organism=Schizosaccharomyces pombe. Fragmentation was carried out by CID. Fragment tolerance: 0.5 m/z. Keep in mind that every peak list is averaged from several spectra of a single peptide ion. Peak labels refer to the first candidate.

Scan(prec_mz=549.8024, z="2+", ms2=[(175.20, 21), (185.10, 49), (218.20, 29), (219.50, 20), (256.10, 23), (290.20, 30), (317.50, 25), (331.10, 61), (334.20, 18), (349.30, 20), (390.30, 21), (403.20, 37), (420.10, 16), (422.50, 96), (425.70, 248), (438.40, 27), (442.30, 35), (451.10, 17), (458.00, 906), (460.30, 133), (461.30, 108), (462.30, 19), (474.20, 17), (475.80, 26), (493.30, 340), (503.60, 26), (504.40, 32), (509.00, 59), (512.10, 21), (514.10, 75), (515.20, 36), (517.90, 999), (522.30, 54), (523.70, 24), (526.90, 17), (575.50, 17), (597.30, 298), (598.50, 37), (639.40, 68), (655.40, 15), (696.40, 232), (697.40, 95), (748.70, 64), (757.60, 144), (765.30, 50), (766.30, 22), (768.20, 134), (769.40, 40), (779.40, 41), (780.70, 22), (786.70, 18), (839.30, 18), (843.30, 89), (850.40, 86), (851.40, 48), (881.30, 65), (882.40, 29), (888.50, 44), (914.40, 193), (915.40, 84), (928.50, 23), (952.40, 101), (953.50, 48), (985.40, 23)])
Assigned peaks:
218.20	y2
331.10	y3
460.30	y4
597.30	y5
696.40	y6
843.30	y7
422.50	y7^2
914.40	y8
458.00	y8^2
985.40	y9
493.30	y9^2
185.10	b2
256.10	b3
403.20	b4
639.40	b6
768.20	b7
881.30	b8
952.40	b9
442.30	y4-H2O
697.40	y6 13C
882.40	b8 13C
915.40	y8 13C
953.50	b9 13C
What it could be:
#1 IAAM(ox)VHELAK	99%
Modified residues: oxidation on M4; Intensity explained: 54%; Backbone bonds with an ion: 9 of 9; Taxon: Schizosaccharomyces pombe; Stretches of unproven order: none